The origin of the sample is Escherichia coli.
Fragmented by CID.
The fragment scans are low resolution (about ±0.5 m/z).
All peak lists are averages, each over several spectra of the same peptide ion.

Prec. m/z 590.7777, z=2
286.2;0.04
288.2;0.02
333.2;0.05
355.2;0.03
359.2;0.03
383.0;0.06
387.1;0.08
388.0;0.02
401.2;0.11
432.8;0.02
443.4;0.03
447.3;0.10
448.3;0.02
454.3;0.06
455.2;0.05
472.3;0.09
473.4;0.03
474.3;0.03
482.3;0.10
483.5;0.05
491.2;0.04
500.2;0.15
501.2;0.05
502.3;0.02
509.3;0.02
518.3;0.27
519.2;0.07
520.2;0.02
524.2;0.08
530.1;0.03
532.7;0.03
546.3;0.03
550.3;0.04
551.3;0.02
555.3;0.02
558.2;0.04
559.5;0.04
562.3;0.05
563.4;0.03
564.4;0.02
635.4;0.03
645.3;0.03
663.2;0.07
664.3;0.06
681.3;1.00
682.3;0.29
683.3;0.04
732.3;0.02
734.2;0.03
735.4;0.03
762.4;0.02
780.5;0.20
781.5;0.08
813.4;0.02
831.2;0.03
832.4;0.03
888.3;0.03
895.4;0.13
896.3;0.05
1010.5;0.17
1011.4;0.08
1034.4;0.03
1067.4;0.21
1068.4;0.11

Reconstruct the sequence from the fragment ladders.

With a charge of 2+, the precursor at m/z 590.7777 amounts to 1179.541 Da as a neutral molecule.

Stepping through the y ions from the C-terminus, beginning from water plus a proton (19.018):
y 333.2: +314.2 = a gap that could be K/Q + W
y 447.3: +114.1 = N
y 518.3: +71.0 = A
y 681.3: +163.0 = Y
y 780.5: +99.2 = V
y 895.4: +114.9 = D
y 1010.5: +115.1 = D
y 1067.4: +56.9 = G
Interval from the last y ion to the full peptide (MH+): 113.1 = L/I

b ladder (N-terminus first), start = proton (1.007):
b 286.2: +285.2 = a gap that could be E + R, or V + W
b 401.2: +115.0 = D
b 500.2: +99.0 = V
b 1034.4: +534.2 = an unassigned stretch
Remainder from the last b ion to MH+ minus water: 128.1 = K/Q

Given the precursor mass, the b ion at 1034.4 and the y ion at 333.2 break bonds that are 186.0 apart: a gap that could be W, or A + D, or E + G, or S + V

Combined: LGDDVYAN<gap 186.0>(K/Q). These steps give only the mass of each gap. L = Leu or Ile.

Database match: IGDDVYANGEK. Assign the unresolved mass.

GE accounts for the 186.0 gap (calc. 186.064).
Total: 1179.541 Da calculated, 1179.541 Da from the precursor.

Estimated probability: 0.99
Peak identities: 286.2 b3; 333.2 y3; 401.2 b4; 447.3 y4; 472.3 a5; 482.3 b5-H2O; 500.2 b5; 518.3 y5; 519.2 y5 iso1; 645.3 b6-H2O; 681.3 y6; 682.3 y6 iso1; 762.4 y7-H2O; 780.5 y7; 781.5 y7 iso1; 888.3 b9-NH3; 895.4 y8; 896.3 y8 iso1; 1010.5 y9; 1011.4 y9 iso1; 1034.4 b10; 1067.4 y10; 1068.4 y10 iso1